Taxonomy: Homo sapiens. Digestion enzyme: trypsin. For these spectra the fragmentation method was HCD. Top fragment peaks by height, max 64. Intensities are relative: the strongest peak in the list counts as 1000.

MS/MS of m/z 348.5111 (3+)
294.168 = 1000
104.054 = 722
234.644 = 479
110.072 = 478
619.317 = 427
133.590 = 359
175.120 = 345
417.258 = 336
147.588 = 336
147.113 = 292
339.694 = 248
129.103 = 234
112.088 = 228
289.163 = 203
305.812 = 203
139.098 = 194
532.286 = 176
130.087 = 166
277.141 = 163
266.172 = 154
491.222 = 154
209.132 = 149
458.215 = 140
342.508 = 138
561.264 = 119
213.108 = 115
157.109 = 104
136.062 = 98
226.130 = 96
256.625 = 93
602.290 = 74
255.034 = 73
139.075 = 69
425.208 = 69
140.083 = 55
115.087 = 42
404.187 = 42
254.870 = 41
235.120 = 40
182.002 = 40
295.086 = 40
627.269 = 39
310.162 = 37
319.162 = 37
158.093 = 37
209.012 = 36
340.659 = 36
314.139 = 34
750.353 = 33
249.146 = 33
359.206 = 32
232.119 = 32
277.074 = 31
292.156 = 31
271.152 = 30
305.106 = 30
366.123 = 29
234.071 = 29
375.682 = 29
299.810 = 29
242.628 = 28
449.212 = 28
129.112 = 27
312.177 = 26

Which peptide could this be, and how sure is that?
RHMSDNRK
Est. probability: 0.95

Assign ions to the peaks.
104.054	imm. M
110.072	imm. H
112.088	imm. R-NH3
129.103	y1-H2O
129.112	a1
130.087	y1-NH3
139.075	b2-NH3(2+)
147.113	y1
147.588	b2(2+)
209.132	y3(2+)
213.108	b3(2+)
256.625	b4(2+)
266.172	a2
271.152	internal-NR
277.141	b2-NH3
294.168	b2
310.162	y5(2+)
314.139	b5(2+)
342.508	precursor-H2O(3+)
375.682	y6(2+)
417.258	y3
425.208	b3
449.212	b7(2+)
532.286	y4
602.290	y5-NH3
619.317	y5
627.269	b5
750.353	y6

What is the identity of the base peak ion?
The peak at m/z 294.168 is the ion b2, which here means the first 2 residues (RH), charge 1+.

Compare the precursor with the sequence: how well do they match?
Theoretical m/z = 348.5103, thus error = +2.3 ppm.

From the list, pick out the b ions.
b2, b3, b4, b5 and b7.

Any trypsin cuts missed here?
The peptide has 2, after R1 and R7.